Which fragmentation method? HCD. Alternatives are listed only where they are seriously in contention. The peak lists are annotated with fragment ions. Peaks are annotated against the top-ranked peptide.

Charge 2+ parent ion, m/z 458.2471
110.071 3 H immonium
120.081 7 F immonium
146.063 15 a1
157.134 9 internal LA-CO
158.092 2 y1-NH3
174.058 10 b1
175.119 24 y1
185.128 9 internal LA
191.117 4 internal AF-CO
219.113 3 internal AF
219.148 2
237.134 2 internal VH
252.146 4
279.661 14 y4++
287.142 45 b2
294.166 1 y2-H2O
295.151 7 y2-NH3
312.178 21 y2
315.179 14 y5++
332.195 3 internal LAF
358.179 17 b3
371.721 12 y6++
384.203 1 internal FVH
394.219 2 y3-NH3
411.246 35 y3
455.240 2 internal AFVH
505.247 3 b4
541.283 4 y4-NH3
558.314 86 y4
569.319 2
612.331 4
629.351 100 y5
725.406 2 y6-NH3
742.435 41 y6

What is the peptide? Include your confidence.
* [Acetyl]-MLAFVHR | very strong